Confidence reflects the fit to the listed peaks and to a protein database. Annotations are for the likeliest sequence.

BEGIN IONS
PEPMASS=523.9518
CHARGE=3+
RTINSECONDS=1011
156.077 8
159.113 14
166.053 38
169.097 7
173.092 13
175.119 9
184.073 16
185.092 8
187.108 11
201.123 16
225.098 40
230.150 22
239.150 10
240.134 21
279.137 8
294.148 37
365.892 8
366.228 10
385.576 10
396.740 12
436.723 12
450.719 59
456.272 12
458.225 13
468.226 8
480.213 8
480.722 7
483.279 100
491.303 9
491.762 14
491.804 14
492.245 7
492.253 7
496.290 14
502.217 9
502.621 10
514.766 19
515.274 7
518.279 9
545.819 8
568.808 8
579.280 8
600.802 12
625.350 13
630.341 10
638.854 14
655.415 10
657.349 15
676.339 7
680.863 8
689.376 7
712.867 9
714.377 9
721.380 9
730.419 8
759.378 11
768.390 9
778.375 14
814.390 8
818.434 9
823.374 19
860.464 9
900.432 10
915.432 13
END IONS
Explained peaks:
- 230.150: y2-CH4SO
- 239.150: b2-H2O
- 240.134: b2-NH3
- 294.148: y2
- 396.740: b7^2+
- 458.225: y8^2+
- 480.213: y4
- 496.290: b9^2+
- 502.621: prec-CH4SO^3+
- 514.766: y9^2+
- 518.279: prec-NH3^3+
- 545.819: b10^2+
- 568.808: y11-CH4SO^2+
- 579.280: y5
- 600.802: y11^2+
- 625.350: y12-CH4SO^2+
- 630.341: b12-NH3^2+
- 638.854: b12^2+
- 655.415: b6
- 657.349: y12^2+
- 689.376: y13-CH4SO^2+
- 712.867: y13-NH3^2+
- 714.377: y7-CH4SO
- 721.380: y13^2+
- 778.375: y7
- 915.432: y8
Call: KQIATLHAQVADM(ox)K (very high, 99%)
Molecular formula: C67H116N20O21S; Monoisotopic mass: 1568.8345 Da; Matched intensity: 36%; Bonds covered: 9 of 13; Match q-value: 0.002; Taxon: Homo sapiens; Residues the ladder does not order: A4-T5, A8-Q9, A11-D12, M13-K14

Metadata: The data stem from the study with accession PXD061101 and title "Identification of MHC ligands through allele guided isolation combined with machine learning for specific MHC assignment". Organism: Homo sapiens. Conditions of this sample: strain: LP-1; material: cell line MHC class I immunopeptides; extract: 50% acetonitrile C18 elution. Digestion: none; peptides measured without protease treatment. Acquired on Q Exactive with HCD.